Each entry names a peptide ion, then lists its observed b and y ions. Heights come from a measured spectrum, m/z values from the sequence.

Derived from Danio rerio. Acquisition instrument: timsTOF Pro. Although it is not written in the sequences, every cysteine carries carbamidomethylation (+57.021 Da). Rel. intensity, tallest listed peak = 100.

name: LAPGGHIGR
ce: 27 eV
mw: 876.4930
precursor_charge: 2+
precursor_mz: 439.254
mz: [232.140,339.203,345.224,482.283,533.283,539.305,596.326,693.379,764.416]
int: [11,6,25,17,3,21,100,61,6]
ion: ["y2","b4","y3","y4","b6","y5","y6","y7","y8"]

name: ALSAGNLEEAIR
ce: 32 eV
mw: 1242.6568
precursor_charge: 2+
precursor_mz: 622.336
mz: [272.160,288.203,343.198,359.240,400.219,488.283,514.262,617.325,730.409,756.389,844.452,901.474,972.511,1059.543]
int: [83,23,100,79,48,94,23,38,35,52,71,44,40,17]
ion: ["b3","y2","b4","y3","b5","y4","b6","y5","y6","b8","y7","y8","y9","y10"]

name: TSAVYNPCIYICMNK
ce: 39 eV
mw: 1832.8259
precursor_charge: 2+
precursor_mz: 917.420
mz: [260.124,261.156,359.193,392.196,522.256,552.227,636.299,665.311,733.352,828.374,893.382,941.458,1006.466,1101.489,1198.542,1312.585,1475.648,1573.685]
int: [80,63,50,14,100,89,50,14,33,79,59,74,14,30,37,41,33,36]
ion: ["b3","y2","b4","y3","b5","y4","b6","y5","b7","y6","b8","y7","b9","y8","y9","y10","y11","b13"]

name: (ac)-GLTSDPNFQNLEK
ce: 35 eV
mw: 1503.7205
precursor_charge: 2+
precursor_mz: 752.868
mz: [213.123,276.155,314.171,389.239,401.203,503.282,516.230,613.283,631.341,727.326,778.409,874.394,892.452,989.505,1104.532,1191.564]
int: [20,35,45,31,23,49,39,30,61,24,59,28,49,100,35,37]
ion: ["b2","y2","b3","y3","b4","y4","b5","b6","y5","b7","y6","b8","y7","y8","y9","y10"]

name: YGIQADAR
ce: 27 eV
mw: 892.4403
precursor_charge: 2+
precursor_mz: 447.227
mz: [221.092,246.156,334.176,361.183,432.220,462.235,560.279,648.299,673.363,730.384]
int: [7,100,25,36,16,33,70,7,65,66]
ion: ["b2","y2","b3","y3","y4","b4","y5","b6","y6","y7"]

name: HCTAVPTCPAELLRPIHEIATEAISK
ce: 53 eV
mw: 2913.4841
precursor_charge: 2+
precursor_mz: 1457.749
mz: [399.145,418.266,470.182,547.309,569.250,648.356,719.393,767.350,832.477,927.381,961.520,1095.471,1098.579,1224.514,1308.716,1450.682,1464.817,1690.985]
int: [9,8,100,10,44,23,18,43,8,10,8,16,16,16,8,18,39,16]
ion: ["b3","y4","b4","y5","b5","y6","y7","b7","y8","b8","y9","b10","y10","b11","y12","b13","y13","y15"]

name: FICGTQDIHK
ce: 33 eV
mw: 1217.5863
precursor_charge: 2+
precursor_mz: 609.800
mz: [261.160,284.172,397.256,421.190,478.212,512.283,640.341,707.318,741.389,798.410,822.345,935.429,958.441,1071.525,1072.488]
int: [33,45,27,13,16,30,31,6,17,68,13,7,100,6,13]
ion: ["b2","y2","y3","b3","b4","y4","y5","b6","y6","y7","b7","b8","y8","y9","b9"]

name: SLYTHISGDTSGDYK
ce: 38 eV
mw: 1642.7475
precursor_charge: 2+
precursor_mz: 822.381
mz: [310.176,364.187,465.234,569.257,602.293,715.377,802.409,842.353,859.431,929.385,1042.469,1179.528]
int: [100,40,78,58,60,46,90,66,66,40,84,88]
ion: ["y2","b3","b4","y5","b5","b6","b7","y8","b8","y9","y10","y11"]

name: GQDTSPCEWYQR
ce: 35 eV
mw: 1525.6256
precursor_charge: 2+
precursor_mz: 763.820
mz: [301.114,303.178,402.162,466.241,489.194,652.320,746.277,781.363,875.320,941.393,1038.446,1125.478,1226.526]
int: [45,33,71,100,80,35,8,8,28,37,68,77,26]
ion: ["b3","y2","b4","y3","b5","y4","b7","y5","b8","y6","y7","y8","y9"]

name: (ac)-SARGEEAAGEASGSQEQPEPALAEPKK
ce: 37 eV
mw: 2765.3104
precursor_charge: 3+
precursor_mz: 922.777
mz: [357.188,372.261,427.261,436.199,500.720,501.303,536.239,540.308,543.252,572.340,604.338,608.265,651.781,668.859,672.295,685.424,732.888,743.332,780.332,804.915,814.369,844.361,848.431,853.514,871.390,1000.433,1071.470,1079.609,1158.502,1215.524]
int: [12,52,52,52,74,38,35,65,79,84,17,25,11,61,43,10,61,49,46,49,19,9,24,28,20,19,40,100,10,11]
ion: ["b3","y3","y8++","b9++","b10++","y4","b11++","y10++","b5","y5","y11++","b13++","b14++","y12++","b6","y6","y13++","b7","b16++","y15++","b8","b17++","y16++","y8","b9","b10","b11","y10","b12","b13"]